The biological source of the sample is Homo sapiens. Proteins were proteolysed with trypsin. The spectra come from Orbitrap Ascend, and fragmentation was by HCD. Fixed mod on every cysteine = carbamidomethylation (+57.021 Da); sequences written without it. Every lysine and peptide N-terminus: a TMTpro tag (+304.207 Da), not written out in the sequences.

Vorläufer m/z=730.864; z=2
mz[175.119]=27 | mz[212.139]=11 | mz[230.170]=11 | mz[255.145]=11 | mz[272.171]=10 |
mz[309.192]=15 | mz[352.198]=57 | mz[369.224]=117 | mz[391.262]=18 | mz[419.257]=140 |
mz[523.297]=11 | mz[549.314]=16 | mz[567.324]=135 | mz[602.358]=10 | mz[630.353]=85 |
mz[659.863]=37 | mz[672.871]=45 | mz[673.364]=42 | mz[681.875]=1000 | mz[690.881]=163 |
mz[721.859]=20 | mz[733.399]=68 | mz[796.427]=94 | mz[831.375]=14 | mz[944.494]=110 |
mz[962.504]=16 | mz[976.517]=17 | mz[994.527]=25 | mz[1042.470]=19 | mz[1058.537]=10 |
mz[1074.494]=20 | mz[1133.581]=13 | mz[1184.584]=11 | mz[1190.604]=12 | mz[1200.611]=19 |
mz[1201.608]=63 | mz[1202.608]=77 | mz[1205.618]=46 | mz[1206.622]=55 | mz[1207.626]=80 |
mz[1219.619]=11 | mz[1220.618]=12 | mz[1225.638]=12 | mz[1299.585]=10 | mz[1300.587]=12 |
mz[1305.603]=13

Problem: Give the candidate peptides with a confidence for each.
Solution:
- NPNPS(+79.97)PTPPR - 99%

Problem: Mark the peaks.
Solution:
y1: 175.119
y2-NH3: 255.145
y2: 272.171
y3-NH3: 352.198
y3: 369.224
a1: 391.262
b1: 419.257
y5-H2O: 549.314
y5: 567.324
a3: 602.358
b3: 630.353
prec-H3PO4^2: 681.875
prec-H2O^2: 721.859
y7-H3PO4: 733.399
b5-H3PO4: 796.427
y7: 831.375
y9-H3PO4: 944.494
b7-H3PO4: 994.527
y9: 1042.470
b7-H2O: 1074.494

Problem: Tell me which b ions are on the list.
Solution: b1 and b3.

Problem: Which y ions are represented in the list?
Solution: y1, y2, y3, y5, y7 and y9.

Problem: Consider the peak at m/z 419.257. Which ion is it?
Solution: The peak at m/z 419.257 is b1: the first residue (N), charge 1+.